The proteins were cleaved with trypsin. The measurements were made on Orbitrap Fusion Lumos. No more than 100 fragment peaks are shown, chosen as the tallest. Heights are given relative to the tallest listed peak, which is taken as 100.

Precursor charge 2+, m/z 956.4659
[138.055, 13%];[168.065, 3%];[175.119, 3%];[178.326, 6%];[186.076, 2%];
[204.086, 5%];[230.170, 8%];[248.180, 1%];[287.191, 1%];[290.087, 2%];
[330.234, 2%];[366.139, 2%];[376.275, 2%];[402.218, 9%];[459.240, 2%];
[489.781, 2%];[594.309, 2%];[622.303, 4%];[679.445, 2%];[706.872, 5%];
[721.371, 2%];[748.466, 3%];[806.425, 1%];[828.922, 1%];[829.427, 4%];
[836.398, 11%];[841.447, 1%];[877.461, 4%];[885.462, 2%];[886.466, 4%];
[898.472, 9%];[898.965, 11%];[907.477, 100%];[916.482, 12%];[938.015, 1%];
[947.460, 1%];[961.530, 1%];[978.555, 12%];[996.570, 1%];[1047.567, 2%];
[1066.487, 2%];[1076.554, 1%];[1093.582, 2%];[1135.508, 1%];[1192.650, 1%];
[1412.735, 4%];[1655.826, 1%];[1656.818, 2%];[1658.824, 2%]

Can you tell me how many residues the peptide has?
12 amino acid residues.

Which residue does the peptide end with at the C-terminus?
That is arginine (R).

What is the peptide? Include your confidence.
[TMT6plex]-GDGYVDTES[Phospho]K[TMT6plex]FR [99%]

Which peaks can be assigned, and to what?
175.119: y1+
230.170: tag ion
287.191: b1+
402.218: b2+
459.240: b3+
489.781: y6-H3PO4++
594.309: a4+
622.303: b4+
679.445: y3+
706.872: y10-H3PO4++
721.371: b5+
748.466: y4-H3PO4+
836.398: b6+
907.477: parent-H3PO4++
947.460: parent-H2O++
978.555: y6-H3PO4+
1066.487: b8+
1093.582: y7-H3PO4+
1135.508: b9-H3PO4+
1192.650: y8-H3PO4+
1412.735: y10-H3PO4+

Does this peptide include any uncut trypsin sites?
1, located after K10.